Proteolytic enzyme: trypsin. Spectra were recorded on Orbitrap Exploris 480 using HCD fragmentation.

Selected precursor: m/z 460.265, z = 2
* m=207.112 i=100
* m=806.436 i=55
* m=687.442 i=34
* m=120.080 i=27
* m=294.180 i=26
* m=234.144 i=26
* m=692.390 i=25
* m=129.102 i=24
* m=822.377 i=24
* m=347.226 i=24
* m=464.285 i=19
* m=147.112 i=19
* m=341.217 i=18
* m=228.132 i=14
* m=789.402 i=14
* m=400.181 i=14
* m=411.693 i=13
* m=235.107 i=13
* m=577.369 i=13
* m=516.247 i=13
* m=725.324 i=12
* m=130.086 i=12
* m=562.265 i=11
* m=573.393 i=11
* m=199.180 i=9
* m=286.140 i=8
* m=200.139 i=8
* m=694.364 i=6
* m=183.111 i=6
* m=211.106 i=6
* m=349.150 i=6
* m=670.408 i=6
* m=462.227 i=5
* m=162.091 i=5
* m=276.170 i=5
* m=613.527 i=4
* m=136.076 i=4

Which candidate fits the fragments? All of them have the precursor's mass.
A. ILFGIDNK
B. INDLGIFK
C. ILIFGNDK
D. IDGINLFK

Answer: B

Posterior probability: 0.99
Peaks accounted for: {"120.08": "imm F", "129.10": "y1-H2O+", "130.09": "y1-NH3+", "147.11": "y1+", "200.14": "a2+", "211.11": "b2-NH3+", "228.13": "b2+", "276.17": "y2-H2O+", "286.14": "int DLG", "294.18": "y2+", "400.18": "int NDLG", "464.29": "y4+", "577.37": "y5+", "692.39": "y6+", "806.44": "y7+"}